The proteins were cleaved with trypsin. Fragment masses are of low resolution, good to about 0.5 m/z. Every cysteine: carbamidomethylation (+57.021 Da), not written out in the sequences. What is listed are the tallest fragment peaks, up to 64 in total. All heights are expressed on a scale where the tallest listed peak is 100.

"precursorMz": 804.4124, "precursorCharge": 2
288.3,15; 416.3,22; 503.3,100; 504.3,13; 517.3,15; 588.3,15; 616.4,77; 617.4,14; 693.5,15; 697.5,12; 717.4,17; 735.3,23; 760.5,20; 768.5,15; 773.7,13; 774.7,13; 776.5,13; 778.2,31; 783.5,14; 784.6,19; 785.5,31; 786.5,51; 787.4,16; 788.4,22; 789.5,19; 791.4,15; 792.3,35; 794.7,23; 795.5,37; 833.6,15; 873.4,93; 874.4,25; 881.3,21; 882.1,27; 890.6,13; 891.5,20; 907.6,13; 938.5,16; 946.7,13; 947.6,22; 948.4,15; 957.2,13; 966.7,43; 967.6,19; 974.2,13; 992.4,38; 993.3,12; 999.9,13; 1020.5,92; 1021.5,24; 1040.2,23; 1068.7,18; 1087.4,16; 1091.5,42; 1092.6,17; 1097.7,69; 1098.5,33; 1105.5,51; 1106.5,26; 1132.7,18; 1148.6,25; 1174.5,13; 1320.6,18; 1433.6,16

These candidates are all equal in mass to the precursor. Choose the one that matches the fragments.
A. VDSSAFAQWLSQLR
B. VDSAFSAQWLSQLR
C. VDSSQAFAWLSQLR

Answer C: VDSSQAFAWLSQLR. b and y ions with a match: 10 for A, 9 for B and 15 for C.

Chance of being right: 99%
Fragment matches: 288.3 [y2], 416.3 [y3], 503.3 [y4], 504.3 [y4 13C], 517.3 [b5], 588.3 [b6], 616.4 [y5], 617.4 [y5 13C], 697.5 [y12^2], 717.4 [b7-H2O], 735.3 [b7], 795.5 [p-H2O^2], 873.4 [y7], 874.4 [y7 13C], 992.4 [b9], 993.3 [b9 13C], 1020.5 [y8], 1021.5 [y8 13C], 1087.4 [b10-H2O], 1091.5 [y9], 1092.6 [y9 13C], 1105.5 [b10], 1106.5 [b10 13C], 1174.5 [b11-H2O], 1320.6 [b12], 1433.6 [b13]